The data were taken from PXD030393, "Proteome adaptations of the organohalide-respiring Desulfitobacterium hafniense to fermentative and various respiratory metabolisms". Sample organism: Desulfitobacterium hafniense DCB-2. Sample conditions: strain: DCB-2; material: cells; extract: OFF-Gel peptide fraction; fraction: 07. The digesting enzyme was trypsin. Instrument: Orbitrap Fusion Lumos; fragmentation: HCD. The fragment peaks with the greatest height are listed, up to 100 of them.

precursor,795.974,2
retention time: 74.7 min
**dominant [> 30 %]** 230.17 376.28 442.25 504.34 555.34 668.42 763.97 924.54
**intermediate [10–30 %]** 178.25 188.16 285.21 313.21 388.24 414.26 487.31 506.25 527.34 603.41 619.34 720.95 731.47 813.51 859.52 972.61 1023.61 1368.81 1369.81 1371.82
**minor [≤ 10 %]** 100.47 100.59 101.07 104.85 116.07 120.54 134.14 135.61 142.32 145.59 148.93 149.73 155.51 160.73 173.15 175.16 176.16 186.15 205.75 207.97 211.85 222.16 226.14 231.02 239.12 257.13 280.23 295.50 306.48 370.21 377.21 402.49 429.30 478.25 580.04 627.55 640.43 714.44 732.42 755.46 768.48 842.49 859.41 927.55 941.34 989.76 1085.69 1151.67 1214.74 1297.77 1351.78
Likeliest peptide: (tmt)-M(ox)EIIQQVQK(tmt), 0.99
Modified residues: a TMT 6/10/11-plex tag on the N-terminus, oxidation on M1 and a TMT 6/10/11-plex tag on K9
Calculated mass: 1589.9217 Da
Matched intensity: 61%
Bond coverage: 8 of 8
Protein's organism: Desulfitobacterium hafniense
Precursor neutral mass: 1589.933 Da
Peak annotations: 101.07 is immonium Q | 230.17 is tag ion | 370.21 is IQQ internal | 376.28 is y1 | 377.21 is b1 | 442.25 is b2-CH4SO | 478.25 is a2 | 487.31 is y2-NH3 | 504.34 is y2 | 506.25 is b2 | 555.34 is b3-CH4SO | 603.41 is y3 | 619.34 is b3 | 668.42 is b4-CH4SO | 714.44 is y4-NH3 | 731.47 is y4 | 732.42 is b4 | 763.97 is parent-CH4SO^2 | 842.49 is y5-NH3 | 859.52 is y5 | 924.54 is b6-CH4SO | 972.61 is y6 | 1023.61 is b7-CH4SO | 1085.69 is y7 | 1151.67 is b8-CH4SO | 1214.74 is y8